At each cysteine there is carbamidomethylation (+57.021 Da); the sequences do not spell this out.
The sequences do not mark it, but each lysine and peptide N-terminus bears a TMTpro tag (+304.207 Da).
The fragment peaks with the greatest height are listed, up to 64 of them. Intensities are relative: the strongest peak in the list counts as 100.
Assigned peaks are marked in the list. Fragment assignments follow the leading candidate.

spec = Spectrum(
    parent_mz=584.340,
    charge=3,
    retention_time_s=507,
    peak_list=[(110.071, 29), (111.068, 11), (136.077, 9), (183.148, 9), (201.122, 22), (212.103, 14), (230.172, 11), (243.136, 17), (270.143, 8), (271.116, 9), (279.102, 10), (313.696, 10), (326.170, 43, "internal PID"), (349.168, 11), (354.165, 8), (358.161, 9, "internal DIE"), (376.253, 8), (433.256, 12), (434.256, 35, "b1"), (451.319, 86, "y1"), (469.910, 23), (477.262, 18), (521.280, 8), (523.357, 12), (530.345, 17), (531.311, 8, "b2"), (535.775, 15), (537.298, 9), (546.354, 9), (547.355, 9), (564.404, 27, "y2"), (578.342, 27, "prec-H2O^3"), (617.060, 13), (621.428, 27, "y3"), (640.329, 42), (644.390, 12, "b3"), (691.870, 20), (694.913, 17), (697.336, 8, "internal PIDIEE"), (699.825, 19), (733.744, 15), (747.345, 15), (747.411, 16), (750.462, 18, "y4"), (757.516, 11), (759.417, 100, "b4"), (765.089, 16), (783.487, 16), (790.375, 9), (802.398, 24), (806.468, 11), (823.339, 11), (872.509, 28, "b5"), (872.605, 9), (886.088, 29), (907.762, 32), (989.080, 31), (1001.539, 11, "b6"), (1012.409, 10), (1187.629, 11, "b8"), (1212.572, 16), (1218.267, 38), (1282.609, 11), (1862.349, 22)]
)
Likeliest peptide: EPIDIEEGIK
Assignment confidence: near certain, 99%
Elemental formula: C66[13C]14H133N13[15N]4O25 | Calculated mass: 1750.0010 Da | Species: Homo sapiens | Observed mass: 1749.998 Da | Order taken from the database: none

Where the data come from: The sample was prepared from Homo sapiens. Sample conditions: run type: fraction series; material: spinal cord tissue; extract: high-pH reversed-phase peptide fraction; fraction: 54. Proteolysis was carried out with trypsin. Acquisition details: instrument Orbitrap Astral, fragmentation HCD.